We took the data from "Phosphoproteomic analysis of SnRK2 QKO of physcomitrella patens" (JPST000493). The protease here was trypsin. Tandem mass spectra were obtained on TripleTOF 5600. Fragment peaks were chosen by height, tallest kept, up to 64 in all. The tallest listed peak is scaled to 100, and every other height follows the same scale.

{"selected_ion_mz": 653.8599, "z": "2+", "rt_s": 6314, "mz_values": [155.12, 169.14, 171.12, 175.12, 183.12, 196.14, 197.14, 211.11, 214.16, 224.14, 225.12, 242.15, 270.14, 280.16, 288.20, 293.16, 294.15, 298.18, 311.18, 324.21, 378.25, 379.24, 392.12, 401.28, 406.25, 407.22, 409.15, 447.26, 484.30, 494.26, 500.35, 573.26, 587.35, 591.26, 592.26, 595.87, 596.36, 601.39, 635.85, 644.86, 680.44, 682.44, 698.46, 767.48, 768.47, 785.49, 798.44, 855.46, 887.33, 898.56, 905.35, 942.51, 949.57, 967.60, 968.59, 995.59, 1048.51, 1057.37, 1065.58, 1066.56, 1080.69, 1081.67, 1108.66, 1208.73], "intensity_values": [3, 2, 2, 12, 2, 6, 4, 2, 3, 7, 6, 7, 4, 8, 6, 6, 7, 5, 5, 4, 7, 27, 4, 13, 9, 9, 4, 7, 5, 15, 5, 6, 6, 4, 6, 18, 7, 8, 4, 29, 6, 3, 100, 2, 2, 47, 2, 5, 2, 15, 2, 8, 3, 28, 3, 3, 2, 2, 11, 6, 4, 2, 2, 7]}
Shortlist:
- QLS[Phospho]LSPTVLLR - confident
Error: -0.4 ppm
Matched intensity: 59%
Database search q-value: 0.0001
Neutral mass: 1305.705 Da
Stretches of unproven order: Q1-L2
Annotated peaks:
mz,ion
175.12,y1
214.16,a2
224.14,b2-H2O
225.12,b2-NH3
242.15,b2
288.20,y2
311.18,b3-H3PO4
392.12,b3-NH3
401.28,y3
409.15,b3
484.30,y9-H3PO4++
500.35,y4
591.26,b5-H2O
601.39,y5
644.86,precursor-H2O++
680.44,y6-H2O
698.46,y6
767.48,y7-H2O
768.47,y7-NH3
785.49,y7
898.56,y8
967.60,y9-H3PO4
1065.58,y9
1080.69,y10-H3PO4